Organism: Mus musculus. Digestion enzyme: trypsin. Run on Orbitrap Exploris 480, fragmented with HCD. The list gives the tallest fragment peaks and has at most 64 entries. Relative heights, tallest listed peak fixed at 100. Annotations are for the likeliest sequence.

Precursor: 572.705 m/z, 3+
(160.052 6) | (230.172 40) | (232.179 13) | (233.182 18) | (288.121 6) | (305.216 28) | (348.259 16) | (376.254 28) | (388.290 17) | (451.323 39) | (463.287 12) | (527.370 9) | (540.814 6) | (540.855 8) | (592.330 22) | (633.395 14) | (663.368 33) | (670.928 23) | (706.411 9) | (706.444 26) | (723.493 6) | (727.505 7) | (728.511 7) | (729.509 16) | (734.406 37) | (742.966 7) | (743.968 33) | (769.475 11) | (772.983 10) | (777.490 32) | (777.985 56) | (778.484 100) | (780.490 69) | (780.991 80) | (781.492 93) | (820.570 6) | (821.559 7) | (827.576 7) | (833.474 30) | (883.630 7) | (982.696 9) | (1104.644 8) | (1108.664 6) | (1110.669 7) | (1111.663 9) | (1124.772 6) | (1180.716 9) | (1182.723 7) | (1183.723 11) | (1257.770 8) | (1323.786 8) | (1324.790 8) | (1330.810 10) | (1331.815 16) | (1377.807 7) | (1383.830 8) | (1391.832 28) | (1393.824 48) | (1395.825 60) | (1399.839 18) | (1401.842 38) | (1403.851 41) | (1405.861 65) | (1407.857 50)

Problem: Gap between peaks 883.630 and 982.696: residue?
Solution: Gap 99.066: valine (V), residue mass 99.068.

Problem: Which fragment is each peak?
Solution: y1 451.323, y2 883.630, y3 982.696, y4(2+) 527.370, y5 1124.772, y7(2+) 670.928, b1 376.254, b2 463.287, b3 592.330, b4 663.368, b5 734.406, b6 833.474, b7(2+) 633.395, a1 348.259, a5 706.411, whole tag 305.216

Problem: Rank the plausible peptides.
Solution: (tmtpro)-ASEAAVK(tmtpro)K(tmtpro)
Posterior probability: 0.99

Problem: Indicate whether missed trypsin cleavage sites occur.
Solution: Missed after K7; count 1.